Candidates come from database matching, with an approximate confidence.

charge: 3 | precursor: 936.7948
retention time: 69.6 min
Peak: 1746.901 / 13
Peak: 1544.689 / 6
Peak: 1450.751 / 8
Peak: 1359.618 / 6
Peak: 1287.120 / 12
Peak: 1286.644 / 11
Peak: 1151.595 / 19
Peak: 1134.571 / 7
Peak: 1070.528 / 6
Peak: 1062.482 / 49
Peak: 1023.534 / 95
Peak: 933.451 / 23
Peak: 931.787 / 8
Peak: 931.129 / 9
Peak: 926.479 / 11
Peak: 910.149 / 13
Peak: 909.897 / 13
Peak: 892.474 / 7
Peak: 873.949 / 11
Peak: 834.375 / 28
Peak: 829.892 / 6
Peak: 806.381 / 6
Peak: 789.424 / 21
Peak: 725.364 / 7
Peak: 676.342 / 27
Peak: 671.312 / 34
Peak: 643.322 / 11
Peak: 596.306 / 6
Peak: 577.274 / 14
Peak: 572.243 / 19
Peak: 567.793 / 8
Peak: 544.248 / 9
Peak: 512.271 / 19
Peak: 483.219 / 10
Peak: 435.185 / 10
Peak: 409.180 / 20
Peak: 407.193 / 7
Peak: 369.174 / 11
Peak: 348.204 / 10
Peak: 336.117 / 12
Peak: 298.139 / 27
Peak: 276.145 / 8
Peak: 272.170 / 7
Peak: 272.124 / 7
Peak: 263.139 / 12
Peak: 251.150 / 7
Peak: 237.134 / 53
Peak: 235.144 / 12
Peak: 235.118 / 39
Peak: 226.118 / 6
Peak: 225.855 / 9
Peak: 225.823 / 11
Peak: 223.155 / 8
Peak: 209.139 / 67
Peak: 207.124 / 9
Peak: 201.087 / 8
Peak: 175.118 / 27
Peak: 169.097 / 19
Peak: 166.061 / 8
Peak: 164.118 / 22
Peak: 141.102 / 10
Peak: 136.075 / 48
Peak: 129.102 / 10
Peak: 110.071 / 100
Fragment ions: 175.118 y1; 577.274 y4; 676.342 y5; 789.424 y6; 926.479 y7; 1023.534 y8; 512.271 y8++; 1151.595 y9; 1746.901 y15; 873.949 y15++; 237.134 b2; 409.180 b4; 572.243 b5; 671.312 b6; 834.375 b7; 933.451 b8; 1062.482 b9; 1359.618 b12; 1544.689 b14; 1134.571 y9-NH3; 567.793 y9-NH3++; 276.145 b3-H2O; 209.139 a2; 544.248 a5; 643.322 a6; 806.381 a7; 141.102 int. PA-CO; 169.097 int. PA; 201.087 int. AE; 207.124 int. PH-CO; 223.155 int. HI-CO; 226.118 int. QP; 235.118 int. PH; 235.144 int. YV-CO; 251.150 int. HI; 263.139 int. YV; 272.124 int. VGD; 298.139 int. EPA; 336.117 int. GDY; 348.204 int. PHI; 369.174 int. PAEA; 435.185 int. VGDY; 483.219 int. PAEAN; 596.306 int. PAEANL; 110.071 Imm-H; 136.075 Imm-Y
Assignment: HVGDYVYVEPAEANLQPHIVC(+57.02)IER
Match confidence: 0.99
Not ruled out: none close
Modifications: carbamidomethylation on C21 | Error: -2.7 ppm | Backbone bonds with an ion: 16 of 23 | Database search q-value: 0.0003 | Protein: Protein polybromo-1 (PBRM1, Q86U86) | Residues: 959-982 | Neutral mass: 2807.363 Da

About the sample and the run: Source species: Homo sapiens. Structural study of the recombinant 13-subunit human PBAF chromatin remodeling complex bound to an in vitro acetylated nucleosome in the ADP-BeF3 state. Cross-linking mass spectrometry of the PBAF-nucleosome complex supported cryo-EM model building; the three runs are repeat injections of one cross-linked sample. Recorded for this sample: strain: Expi293F; material: purified recombinant PBAF complex bound to acetylated nucleosome; treatment: DSS cross-linking with ADP-BeF3. Cleaved with trypsin. Fragmentation was carried out by HCD, with Q Exactive as the instrument.